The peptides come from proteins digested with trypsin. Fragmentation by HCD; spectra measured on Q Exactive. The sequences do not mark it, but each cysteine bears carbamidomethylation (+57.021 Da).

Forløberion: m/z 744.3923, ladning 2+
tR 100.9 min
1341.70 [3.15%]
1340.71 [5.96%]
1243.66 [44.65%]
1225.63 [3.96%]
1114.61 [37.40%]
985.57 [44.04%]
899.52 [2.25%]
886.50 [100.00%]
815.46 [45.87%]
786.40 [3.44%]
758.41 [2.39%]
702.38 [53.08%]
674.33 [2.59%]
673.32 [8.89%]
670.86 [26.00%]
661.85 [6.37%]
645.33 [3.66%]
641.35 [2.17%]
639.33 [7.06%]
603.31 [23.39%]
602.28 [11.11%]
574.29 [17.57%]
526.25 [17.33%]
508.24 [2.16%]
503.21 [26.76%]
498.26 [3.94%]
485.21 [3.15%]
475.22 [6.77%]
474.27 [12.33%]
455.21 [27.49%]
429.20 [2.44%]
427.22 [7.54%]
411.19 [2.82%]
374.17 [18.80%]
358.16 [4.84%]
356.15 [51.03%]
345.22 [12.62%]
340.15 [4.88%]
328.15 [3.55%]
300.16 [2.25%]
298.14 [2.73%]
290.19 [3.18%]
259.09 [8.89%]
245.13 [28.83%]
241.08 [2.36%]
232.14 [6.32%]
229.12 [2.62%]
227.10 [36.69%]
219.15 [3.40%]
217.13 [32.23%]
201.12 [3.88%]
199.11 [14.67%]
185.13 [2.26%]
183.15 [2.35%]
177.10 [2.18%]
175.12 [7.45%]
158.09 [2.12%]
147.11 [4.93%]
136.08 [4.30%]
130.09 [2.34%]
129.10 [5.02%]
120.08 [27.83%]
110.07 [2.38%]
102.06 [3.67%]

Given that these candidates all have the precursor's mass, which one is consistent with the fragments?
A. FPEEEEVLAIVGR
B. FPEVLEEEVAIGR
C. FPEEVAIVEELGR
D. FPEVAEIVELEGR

Select C (FPEEVAIVEELGR). Matched fragment ions of the b and y series: 10 for A, 9 for B, 19 for C and 14 for D.

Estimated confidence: 99%
Fragment matches:
* 120.08 = Imm-F
* 158.09 = y1-NH3
* 175.12 = y1
* 199.11 = int. PE-CO
* 217.13 = a2
* 227.10 = int. PE
* 232.14 = y2
* 245.13 = b2
* 259.09 = int. EE
* 300.16 = int. EVA
* 340.15 = int. EEV-H2O
* 345.22 = y3
* 356.15 = int. PEE
* 358.16 = int. EEV
* 374.17 = b3
* 455.21 = int. PEEV
* 474.27 = y4
* 475.22 = a4
* 485.21 = b4-H2O
* 503.21 = b4
* 526.25 = int. PEEVA
* 574.29 = a5
* 602.28 = b5
* 603.31 = y5
* 639.33 = int. PEEVAI
* 645.33 = a6
* 661.85 = y12-H2O²⁺
* 670.86 = y12²⁺
* 673.32 = b6
* 702.38 = y6
* 758.41 = a7
* 786.40 = b7
* 815.46 = y7
* 886.50 = y8
* 985.57 = y9
* 1114.61 = y10
* 1225.63 = y11-H2O
* 1243.66 = y11
* 1340.71 = y12